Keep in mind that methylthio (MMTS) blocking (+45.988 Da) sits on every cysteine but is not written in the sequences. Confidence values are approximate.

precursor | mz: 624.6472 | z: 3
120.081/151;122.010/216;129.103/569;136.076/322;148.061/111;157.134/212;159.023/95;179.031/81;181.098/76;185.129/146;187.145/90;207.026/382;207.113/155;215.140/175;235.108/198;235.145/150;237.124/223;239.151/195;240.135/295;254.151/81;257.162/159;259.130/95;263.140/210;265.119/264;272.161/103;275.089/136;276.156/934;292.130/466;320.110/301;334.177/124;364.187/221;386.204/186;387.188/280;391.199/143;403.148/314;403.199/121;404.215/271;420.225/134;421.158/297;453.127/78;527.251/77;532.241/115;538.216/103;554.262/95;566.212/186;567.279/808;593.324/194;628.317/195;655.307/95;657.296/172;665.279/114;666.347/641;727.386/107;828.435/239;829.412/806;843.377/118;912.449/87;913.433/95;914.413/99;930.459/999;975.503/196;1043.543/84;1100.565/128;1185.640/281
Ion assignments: 628.317 is y5+, 727.386 is y6+, 828.435 is y7+, 975.503 is y8+, 1185.640 is y10+, 593.324 is y10++, 185.129 is b2+, 157.134 is a2+, 120.081 is immonium F
Suggested sequence: LAGDSN(deam)GAPLFTVTQSHR, medium, 80%; other, very low, 20%
Precursor neutral mass: 1870.920 Da

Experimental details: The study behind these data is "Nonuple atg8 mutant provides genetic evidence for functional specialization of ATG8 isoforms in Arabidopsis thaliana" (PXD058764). Sample origin: Arabidopsis thaliana. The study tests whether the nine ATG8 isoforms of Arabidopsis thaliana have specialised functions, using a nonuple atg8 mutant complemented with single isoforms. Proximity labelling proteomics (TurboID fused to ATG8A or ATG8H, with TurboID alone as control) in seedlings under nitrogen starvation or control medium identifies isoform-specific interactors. The sample: strain: Col-0; material: seedlings, 7-day-old; extract: streptavidin pull-down of biotinylated proteins, on-bead trypsin digest. Proteins were cut into peptides with trypsin. MS2 spectra: HCD, acquired on Orbitrap Exploris 480.